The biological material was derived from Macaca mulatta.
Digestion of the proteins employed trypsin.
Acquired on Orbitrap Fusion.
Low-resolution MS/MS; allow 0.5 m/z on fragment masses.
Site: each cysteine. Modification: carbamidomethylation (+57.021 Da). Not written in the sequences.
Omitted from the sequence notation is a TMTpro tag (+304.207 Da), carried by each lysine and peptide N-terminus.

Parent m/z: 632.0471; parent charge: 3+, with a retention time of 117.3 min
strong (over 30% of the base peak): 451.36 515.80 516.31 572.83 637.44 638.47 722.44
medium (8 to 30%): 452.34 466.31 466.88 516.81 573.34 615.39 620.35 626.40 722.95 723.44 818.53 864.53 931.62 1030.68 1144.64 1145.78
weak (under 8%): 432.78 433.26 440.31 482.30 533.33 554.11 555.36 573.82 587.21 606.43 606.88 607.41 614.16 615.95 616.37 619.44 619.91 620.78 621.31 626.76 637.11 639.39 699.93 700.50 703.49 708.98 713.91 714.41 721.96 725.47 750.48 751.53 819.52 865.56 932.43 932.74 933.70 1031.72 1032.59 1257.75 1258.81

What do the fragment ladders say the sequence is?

Precursor m/z 632.0471 at 3+ works out to 1893.119 Da neutral mass.

y series, C-terminal residue first, counted from water plus a proton (19.018):
y1 451.36: +432.34 = K(+304.21)
y2 637.44: +186.08 = W
y3 750.48: +113.04 = L/I
y4 864.53: +114.05 = N
MH+ minus the last y ion: 1029.60 = residues left unassigned

We read the b series from the N-terminus, starting from a proton (1.007):
b2 533.33: +532.32 = a gap that may be D + L/I, or E + V, or M + P, or N + N, after taking off the terminal +304.21 (this step gives no order)
b4 703.49: +170.16 = a gap that may be A + V, or G + L/I (this step gives no order)
b5 818.53: +115.04 = D
b6 931.62: +113.09 = L/I
b7 1030.68: +99.06 = V
b8 1144.64: +113.96 = N
b9 1257.75: +113.11 = L/I
How far from the last b ion to MH+ minus water? 618.37 = a gap that may be K(+304.21) + W (this step gives no order)

Together the steps give (532.32 Da)(170.16 Da)DLVNLWK, with each open stretch written as its mass. L is written for L/I.

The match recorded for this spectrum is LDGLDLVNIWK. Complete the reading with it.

(+304.21)-LD weighs 532.318, for the gap of 532.32.
GL weighs 170.106, for the gap of 170.16.
Total: 1893.122 Da calculated, 1893.119 Da from the precursor.

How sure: 99%
Fragment ions: 451.36 (y1+); 637.44 (y2+); 750.48 (y3+); 864.53 (y4+); 432.78 (y4++); 482.30 (y5++); 533.33 (b2+); 703.49 (b4+); 818.53 (b5+); 931.62 (b6+); 466.31 (b6++); 1030.68 (b7+); 515.80 (b7++); 1144.64 (b8+); 572.83 (b8++); 1257.75 (b9+); 722.44 (b10++); 619.44 (y2-H2O+); 620.35 (y2-NH3+ or b9-H2O++); 626.40 (precursor-H2O+++); 452.34 (y1+ M+1); 638.47 (y2+ M+1); 819.52 (b5+ M+1); 865.56 (y4+ M+1); 932.43 (b6+ M+1); 1031.72 (b7+ M+1); 1145.78 (b8+ M+1)